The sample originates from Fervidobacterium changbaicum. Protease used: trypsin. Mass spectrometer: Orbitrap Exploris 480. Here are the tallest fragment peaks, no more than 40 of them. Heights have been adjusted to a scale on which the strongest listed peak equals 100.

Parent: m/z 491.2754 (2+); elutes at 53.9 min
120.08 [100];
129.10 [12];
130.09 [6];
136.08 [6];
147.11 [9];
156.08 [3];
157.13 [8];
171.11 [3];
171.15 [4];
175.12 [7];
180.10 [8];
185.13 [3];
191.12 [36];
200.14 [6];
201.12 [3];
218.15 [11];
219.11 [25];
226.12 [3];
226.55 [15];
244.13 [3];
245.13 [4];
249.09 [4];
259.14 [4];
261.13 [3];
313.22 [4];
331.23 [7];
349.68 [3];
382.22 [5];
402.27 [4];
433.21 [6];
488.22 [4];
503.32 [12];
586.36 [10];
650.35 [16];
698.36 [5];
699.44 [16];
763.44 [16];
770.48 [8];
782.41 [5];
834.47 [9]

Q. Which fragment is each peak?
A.
120.08,immonium F
129.10,y1-H2O
130.09,y1-NH3
147.11,y1
157.13,internal AL-CO
185.13,internal AL
191.12,a2
200.14,y2-H2O
201.12,y2-NH3
218.15,y2
219.11,b2
249.09,internal M[+15.9949]T
261.13,internal LM[+15.9949]
331.23,y3
382.22,y7 2+
402.27,y4
433.21,internal ALM[+15.9949]T
503.32,y5
586.36,y6-CH4SO
650.35,y6
699.44,y7-CH4SO
763.44,y7
770.48,y8-CH4SO
834.47,y8

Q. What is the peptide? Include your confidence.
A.
- FALM[+15.9949]TAIAK (prob. 99%)

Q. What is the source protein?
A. Pyruvate ferredoxin oxidoreductase (CBS1_03510, A0ABX5QR03), residues 37 to 45.